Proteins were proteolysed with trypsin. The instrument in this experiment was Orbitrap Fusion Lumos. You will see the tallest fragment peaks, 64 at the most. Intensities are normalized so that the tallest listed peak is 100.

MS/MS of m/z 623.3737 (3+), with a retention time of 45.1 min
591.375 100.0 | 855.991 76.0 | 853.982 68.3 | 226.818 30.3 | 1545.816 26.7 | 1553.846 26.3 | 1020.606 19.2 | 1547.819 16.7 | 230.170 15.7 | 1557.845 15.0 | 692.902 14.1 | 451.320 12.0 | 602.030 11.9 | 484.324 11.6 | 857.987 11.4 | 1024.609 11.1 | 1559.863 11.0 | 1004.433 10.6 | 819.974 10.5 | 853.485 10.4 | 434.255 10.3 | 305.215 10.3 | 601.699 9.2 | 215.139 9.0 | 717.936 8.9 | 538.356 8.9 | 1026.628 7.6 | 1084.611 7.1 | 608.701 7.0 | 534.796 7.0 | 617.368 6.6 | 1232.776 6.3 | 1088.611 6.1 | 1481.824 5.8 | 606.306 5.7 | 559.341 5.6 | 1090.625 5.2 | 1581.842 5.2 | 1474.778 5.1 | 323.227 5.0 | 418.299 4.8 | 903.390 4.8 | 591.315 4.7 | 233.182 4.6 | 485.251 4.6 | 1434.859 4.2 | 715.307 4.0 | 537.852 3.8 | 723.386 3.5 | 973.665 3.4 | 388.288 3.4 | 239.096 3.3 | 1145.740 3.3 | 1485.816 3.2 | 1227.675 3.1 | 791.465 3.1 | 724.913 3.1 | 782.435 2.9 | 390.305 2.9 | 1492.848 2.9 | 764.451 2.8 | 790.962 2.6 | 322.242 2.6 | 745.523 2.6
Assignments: 484.324: y4, 973.665: y6, 537.852: y7 2+, 1145.740: y8, 1232.776: y9, 1434.859: y11, 717.936: y11 2+, 434.255: b1, 723.386: b4, 692.902: b8 2+, 1481.824: b9, 790.962: b10 2+, 782.435: b10-NH3 2+, 617.368: precursor-H2O 3+, 305.215: whole tag, 791.465: b10 2+ isotope
Candidate: [TMTpro]-ETTSATGK[TMTpro]PVLR, probability 90%
Backbone bonds with an ion: 8 of 11
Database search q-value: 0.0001
Precursor neutral mass: 1867.099 Da